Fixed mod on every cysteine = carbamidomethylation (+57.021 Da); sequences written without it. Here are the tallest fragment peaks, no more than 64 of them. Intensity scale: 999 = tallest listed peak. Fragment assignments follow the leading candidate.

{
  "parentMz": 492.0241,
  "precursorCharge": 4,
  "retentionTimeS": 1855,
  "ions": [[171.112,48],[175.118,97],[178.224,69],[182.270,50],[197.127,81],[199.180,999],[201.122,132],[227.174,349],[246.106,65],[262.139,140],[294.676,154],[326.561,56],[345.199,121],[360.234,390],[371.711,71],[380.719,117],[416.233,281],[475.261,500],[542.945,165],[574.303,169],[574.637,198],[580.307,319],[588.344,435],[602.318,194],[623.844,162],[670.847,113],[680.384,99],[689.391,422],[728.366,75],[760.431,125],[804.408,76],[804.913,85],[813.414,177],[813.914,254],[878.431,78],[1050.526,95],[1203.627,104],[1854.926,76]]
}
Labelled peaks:
175.118 y1
360.234 y3
475.261 y4
588.344 y5
294.676 y5++
689.391 y6
345.199 y6++
760.431 y7
380.719 y7++
1203.627 y12
602.318 y12++
670.847 y13++
728.366 y14++
813.414 y16++
580.307 y17+++
227.174 b2
371.711 y7-H2O++
804.408 y16-H2O++
199.180 a2
171.112 internal LG
246.106 internal TSG
804.913 y16-H2O++ isotope
813.914 y16++ isotope
Rank 1: LILGLDHPTSGTATIDGKR, near certain
Molecular formula: C85H145N25O28
Precursor error: -0.9 ppm
Share of listed intensity explained: 74%
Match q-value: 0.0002
Protein: ABC transporter ATP-binding protein (MSMEI_0779, I7G415)
Protein's organism: Mycolicibacterium smegmatis
Stretches of unproven order: G4-L5, P8-T12, G17-K18

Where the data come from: Species sampled: Mycolicibacterium smegmatis. Sample conditions: material: cells; genotype: wild type (untagged); time: stationary phase (24 h); medium: Middlebrook 7H9 with 0.2% glycerol and 0.05% Tween 80; extract: anti-FLAG immunoprecipitation eluate. The sample was digested using trypsin. Acquired on Orbitrap Fusion Lumos with HCD.